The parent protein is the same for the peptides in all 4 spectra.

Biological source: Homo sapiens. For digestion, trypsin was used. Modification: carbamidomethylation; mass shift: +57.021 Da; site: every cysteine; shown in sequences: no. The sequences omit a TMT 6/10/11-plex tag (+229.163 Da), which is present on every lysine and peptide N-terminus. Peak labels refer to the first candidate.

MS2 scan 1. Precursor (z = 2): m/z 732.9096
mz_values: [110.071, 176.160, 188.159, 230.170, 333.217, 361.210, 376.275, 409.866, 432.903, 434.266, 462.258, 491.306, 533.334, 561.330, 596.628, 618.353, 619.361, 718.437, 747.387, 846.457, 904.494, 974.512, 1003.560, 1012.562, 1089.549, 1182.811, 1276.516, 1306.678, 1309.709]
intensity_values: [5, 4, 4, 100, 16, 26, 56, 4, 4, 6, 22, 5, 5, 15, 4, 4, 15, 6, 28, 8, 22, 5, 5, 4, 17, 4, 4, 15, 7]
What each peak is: y1 = 376.275; y2 = 491.306; y3 = 619.361; y4 = 718.437; y6 = 904.494; y7 = 1003.560; b1 = 361.210; b2 = 462.258; b3 = 561.330; b4 = 618.353; b5 = 747.387; b6 = 846.457; b7 = 974.512; b8 = 1089.549; a1 = 333.217; a2 = 434.266; a3 = 533.334; whole tag = 230.170
Proposed peptide: MTVGEVQDK, 99%

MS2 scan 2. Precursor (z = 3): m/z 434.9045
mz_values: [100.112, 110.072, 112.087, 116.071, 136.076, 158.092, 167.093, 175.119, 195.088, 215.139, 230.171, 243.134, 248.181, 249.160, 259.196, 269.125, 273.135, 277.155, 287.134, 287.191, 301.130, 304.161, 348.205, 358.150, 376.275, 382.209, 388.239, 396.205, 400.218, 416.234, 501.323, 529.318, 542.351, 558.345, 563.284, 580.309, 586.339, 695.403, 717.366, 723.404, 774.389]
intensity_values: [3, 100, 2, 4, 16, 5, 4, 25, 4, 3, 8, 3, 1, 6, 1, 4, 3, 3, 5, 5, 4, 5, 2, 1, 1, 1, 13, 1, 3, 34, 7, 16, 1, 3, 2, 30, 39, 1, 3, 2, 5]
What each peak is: y1 = 175.119; y2 = 304.161; y4 = 580.309; y5 = 717.366; y6 = 774.389; b1 = 287.191; b2 = 416.234; b3 = 529.318; b4 = 586.339; b5 = 723.404; y1-NH3 = 158.092; y2-NH3 = 287.134; y3-NH3 = 400.218; y4-NH3 = 563.284; a1 = 259.196; a2 = 388.239; a3 = 501.323; a4 = 558.345; a5 = 695.403; int(GH-CO) = 167.093; int(GH) = 195.088; int(EL-CO) = 215.139; int(EL) = 243.134; int(YL-CO) = 249.160; int(HY-CO) = 273.135; int(YL) = 277.155; int(HY) = 301.130; int(GHY) = 358.150; imm. H = 110.072; imm. R-NH3 = 112.087; imm. Y = 136.076; whole tag = 230.171
Proposed peptide: GELGHYLER, 99%

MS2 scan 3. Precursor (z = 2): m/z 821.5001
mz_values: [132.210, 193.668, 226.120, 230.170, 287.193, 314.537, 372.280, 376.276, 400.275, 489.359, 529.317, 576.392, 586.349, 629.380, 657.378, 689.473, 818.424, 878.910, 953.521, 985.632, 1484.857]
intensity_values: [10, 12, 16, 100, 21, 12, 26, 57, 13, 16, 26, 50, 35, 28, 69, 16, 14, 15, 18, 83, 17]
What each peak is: y1 = 376.276; y2 = 489.359; y3 = 576.392; y4 = 689.473; y7 = 985.632; b1 = 287.193; b2 = 400.275; b3 = 529.317; b4 = 586.349; b5 = 657.378; b8 = 953.521; a2 = 372.280; a5 = 629.380; int(PQ) = 226.120; whole tag = 230.170
Proposed peptide: GIEGAPQALSIK, 99%

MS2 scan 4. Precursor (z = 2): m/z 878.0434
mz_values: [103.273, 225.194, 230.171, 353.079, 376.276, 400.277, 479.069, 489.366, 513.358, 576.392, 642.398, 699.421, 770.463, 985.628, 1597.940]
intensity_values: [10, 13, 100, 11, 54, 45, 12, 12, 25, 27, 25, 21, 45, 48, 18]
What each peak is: y1 = 376.276; y2 = 489.366; y3 = 576.392; y7 = 985.628; b2 = 400.277; b3 = 513.358; b4 = 642.398; b5 = 699.421; b6 = 770.463; whole tag = 230.171
Proposed peptide: LGIEGAPQALSIK, 99%

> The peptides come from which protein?
Protein-tyrosine kinase 2-beta (PTK2B, Q14289).

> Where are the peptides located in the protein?
MTVGEVQDK (109-117), LGIEGAPQALSIK (322-334), GIEGAPQALSIK (323-334), GELGHYLER (508-516).

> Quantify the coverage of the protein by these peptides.
31/1009 residues (3%).